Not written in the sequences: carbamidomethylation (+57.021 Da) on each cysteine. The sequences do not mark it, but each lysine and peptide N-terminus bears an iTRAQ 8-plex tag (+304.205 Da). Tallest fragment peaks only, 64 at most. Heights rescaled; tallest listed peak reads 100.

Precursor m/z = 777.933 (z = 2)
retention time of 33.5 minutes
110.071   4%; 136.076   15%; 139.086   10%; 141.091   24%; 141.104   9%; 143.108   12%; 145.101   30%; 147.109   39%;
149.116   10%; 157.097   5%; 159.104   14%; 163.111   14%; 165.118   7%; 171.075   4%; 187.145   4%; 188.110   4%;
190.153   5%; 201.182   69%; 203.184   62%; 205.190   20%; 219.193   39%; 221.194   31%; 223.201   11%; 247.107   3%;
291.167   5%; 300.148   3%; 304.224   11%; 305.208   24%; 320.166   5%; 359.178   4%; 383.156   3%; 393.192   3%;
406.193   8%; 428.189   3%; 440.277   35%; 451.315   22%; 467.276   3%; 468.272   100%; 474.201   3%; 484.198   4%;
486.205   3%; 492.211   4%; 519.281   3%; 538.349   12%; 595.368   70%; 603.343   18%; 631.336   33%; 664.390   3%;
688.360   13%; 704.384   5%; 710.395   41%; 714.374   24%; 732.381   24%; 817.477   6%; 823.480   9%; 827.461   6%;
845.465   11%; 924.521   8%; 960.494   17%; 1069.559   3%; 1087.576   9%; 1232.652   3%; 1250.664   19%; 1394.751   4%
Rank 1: YYTLN(deam)GSK - 0.99
Elemental formula: C57[13C]14H111N15[15N]2O21 | Bond coverage: 7 of 7 | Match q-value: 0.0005 | Protein: Very long-chain specific acyl-CoA dehydrogenase, mitochondrial (ACADVL, A0A452G2D9) | Observed mass: 1553.851 Da | Order taken from the database: none
Peak labels:
110.071   4% unknown; 136.076   15% imm(Y); 139.086   10% unknown; 141.091   24% unknown; 141.104   9% unknown; 143.108   12% unknown; 145.101   30% unknown; 147.109   39% unknown;
149.116   10% unknown; 157.097   5% unknown; 159.104   14% unknown; 163.111   14% unknown; 165.118   7% unknown; 171.075   4% unknown; 187.145   4% unknown; 188.110   4% unknown;
190.153   5% unknown; 201.182   69% unknown; 203.184   62% unknown; 205.190   20% unknown; 219.193   39% unknown; 221.194   31% unknown; 223.201   11% unknown; 247.107   3% unknown;
291.167   5% unknown; 300.148   3% unknown; 304.224   11% unknown; 305.208   24% cleaved tag; 320.166   5% unknown; 359.178   4% unknown; 383.156   3% unknown; 393.192   3% unknown;
406.193   8% unknown; 428.189   3% unknown; 440.277   35% a1; 451.315   22% y1; 467.276   3% unknown; 468.272   100% b1; 474.201   3% unknown; 484.198   4% unknown;
486.205   3% unknown; 492.211   4% unknown; 519.281   3% unknown; 538.349   12% y2; 595.368   70% y3; 603.343   18% a2; 631.336   33% b2; 664.390   3% unknown;
688.360   13% unknown; 704.384   5% a3; 710.395   41% y4; 714.374   24% b3-H2O; 732.381   24% b3; 817.477   6% unknown; 823.480   9% y5; 827.461   6% b4-H2O;
845.465   11% b4; 924.521   8% y6; 960.494   17% b5; 1069.559   3% unknown; 1087.576   9% y7; 1232.652   3% unknown; 1250.664   19% unknown; 1394.751   4% unknown

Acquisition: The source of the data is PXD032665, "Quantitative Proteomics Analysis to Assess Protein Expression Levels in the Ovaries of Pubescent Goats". In terms of species, the sample is from Capra hircus. Conditions of this sample: strain: Anhui white goat; material: ovary; itraq mix: prepubertal and pubertal ovaries. Protease: trypsin. The instrument used was Q Exactive HF.